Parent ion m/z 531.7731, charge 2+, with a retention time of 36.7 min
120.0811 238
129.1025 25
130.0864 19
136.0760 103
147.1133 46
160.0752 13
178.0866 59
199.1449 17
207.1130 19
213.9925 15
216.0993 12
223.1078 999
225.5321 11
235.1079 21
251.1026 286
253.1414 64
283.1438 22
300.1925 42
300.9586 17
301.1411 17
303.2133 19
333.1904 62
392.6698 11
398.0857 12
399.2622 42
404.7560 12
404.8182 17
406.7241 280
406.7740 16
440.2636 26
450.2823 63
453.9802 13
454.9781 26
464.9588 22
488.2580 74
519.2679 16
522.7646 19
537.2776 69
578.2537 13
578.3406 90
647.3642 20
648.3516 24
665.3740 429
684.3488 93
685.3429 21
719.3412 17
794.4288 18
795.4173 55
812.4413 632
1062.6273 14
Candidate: SYFSQFRK
Match confidence: 99%
Modifications: none; Chemical formula: C50H71N13O13; Error: +2.1 ppm; Share of listed intensity explained: 84%; Backbone bonds with an ion: 7 of 7; From protein: PX domain-containing protein kinase-like protein (PXK, Q7Z7A4); Neutral mass: 1061.532 Da; Order not fixed by the main ion series: none
Ion assignments: a2 (223.1078), y6 (812.4413), y5 (665.3740), b2 (251.1026), y6 2+ (406.7241), imm(F) (120.0811), imm(Y) (136.0760), y4 (578.3406), y7 2+ (488.2580), y3 (450.2823), y5 2+ (333.1904), y6-NH3 (795.4173), y1 (147.1133), y1-H2O (129.1025), y5-NH3 (648.3516), internal-FS (235.1079), y5-H2O (647.3642), y2 (303.2133), p-H2O 2+ (522.7646), y1-NH3 (130.0864), internal-FS-CO (207.1130), y6-H2O (794.4288), internal-SQFR (519.2679), internal-SQ (216.0993)

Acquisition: The sample under study is from Homo sapiens. The protease used was trypsin. The technique used to fragment the peptides was HCD.